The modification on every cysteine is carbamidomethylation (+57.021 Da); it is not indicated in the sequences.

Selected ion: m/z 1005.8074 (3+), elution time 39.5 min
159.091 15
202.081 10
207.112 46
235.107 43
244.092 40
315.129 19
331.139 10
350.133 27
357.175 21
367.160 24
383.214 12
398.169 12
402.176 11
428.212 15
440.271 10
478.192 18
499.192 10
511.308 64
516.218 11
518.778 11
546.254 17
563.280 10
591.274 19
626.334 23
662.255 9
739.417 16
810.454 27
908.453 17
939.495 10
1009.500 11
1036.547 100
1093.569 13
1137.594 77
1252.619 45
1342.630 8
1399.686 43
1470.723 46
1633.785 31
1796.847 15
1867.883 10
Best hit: YADQLINSGWAYYAFDTPEALDAHRK, probability 99%
Elemental formula: C138H195N35O42
Calculated mass: 3014.4199 Da
Intensity explained: 87%
Protein match: Glutamate--tRNA ligase (gltX, A5FL73)
Observed mass: 3014.400 Da
Order not shown by the fragments: Y1-A2, I6-W10, H24-K26
Marked peaks:
159.091 15 Imm-W
202.081 10 internal NS
207.112 46 a2
235.107 43 b2
244.092 40 internal DQ
315.129 19 internal ADQ
331.139 10 internal SGW
350.133 27 b3
357.175 21 internal DQL
367.160 24 n/a
383.214 12 n/a
398.169 12 internal AYY
402.176 11 internal SGWA
428.212 15 internal ADQL
440.271 10 y3
478.192 18 b4
499.192 10 n/a
511.308 64 y4
516.218 11 n/a
518.778 11 y9 2+
546.254 17 n/a
563.280 10 a5
591.274 19 b5
626.334 23 y5
662.255 9 n/a
739.417 16 y6
810.454 27 y7
908.453 17 n/a
939.495 10 y8
1009.500 11 n/a
1036.547 100 y9
1093.569 13 n/a
1137.594 77 y10
1252.619 45 y11
1342.630 8 n/a
1399.686 43 y12
1470.723 46 y13
1633.785 31 y14
1796.847 15 y15
1867.883 10 y16

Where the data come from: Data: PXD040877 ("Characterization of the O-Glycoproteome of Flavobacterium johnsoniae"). The sample analysed here came from Flavobacterium johnsoniae UW101. Cells fractionated into membrane, soluble and culture fluid; SDS-PAGE, 12 gel bands excised, in-gel trypsin digestion; label-free LC-MS/MS on Orbitrap Fusion Lumos. Sample details: strain: UW101; material: soluble fraction; extract: SDS-PAGE gel bands, trypsin digest. The protease here was trypsin. Data acquired on Orbitrap Fusion Lumos.